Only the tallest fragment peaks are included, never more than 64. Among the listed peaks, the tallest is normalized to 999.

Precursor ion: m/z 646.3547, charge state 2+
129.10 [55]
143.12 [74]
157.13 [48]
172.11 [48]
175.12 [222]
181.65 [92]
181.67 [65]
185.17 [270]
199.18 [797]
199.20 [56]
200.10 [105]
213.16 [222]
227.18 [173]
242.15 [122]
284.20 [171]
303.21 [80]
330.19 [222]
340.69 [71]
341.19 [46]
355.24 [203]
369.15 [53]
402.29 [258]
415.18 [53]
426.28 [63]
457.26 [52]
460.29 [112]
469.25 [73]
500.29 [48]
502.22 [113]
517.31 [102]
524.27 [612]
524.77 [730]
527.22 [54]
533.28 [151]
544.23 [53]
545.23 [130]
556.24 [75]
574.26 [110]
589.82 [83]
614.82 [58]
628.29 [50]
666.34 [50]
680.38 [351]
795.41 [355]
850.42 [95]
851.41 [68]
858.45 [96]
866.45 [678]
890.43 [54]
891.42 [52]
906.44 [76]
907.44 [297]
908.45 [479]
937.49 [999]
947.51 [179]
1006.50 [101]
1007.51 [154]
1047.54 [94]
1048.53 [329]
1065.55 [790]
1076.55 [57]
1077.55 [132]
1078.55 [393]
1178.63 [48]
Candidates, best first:
#1 LIQAADYDVKR - 0.99
PTMs: none; Elemental formula: C57H94N16O18; Calculated mass: 1290.6932 Da; Precursor error: +1.3 ppm; Protein's organism: Mycobacterium tuberculosis; Neutral mass: 1290.695 Da
Fragment ions: [(172.11, "internal-QA-CO"), (175.12, "y1"), (199.18, "a2"), (200.10, "internal-QA"), (227.18, "b2"), (242.15, "internal-IQ"), (303.21, "y2"), (340.69, "y5++"), (355.24, "b3"), (402.29, "y3"), (426.28, "b4"), (469.25, "y8++"), (500.29, "y4-NH3"), (517.31, "y4"), (524.27, "y9-H2O++"), (524.77, "y9-NH3++"), (533.28, "y9++"), (589.82, "y10++"), (680.38, "y5"), (795.41, "y6"), (866.45, "y7"), (890.43, "b8"), (937.49, "y8"), (1047.54, "y9-H2O"), (1048.53, "y9-NH3"), (1065.55, "y9"), (1178.63, "y10")]

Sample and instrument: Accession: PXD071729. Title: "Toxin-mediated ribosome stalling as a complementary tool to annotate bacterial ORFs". The biological material was derived from Mycobacterium tuberculosis H37Rv. Digestion protease: trypsin. The spectra were recorded on Orbitrap Eclipse.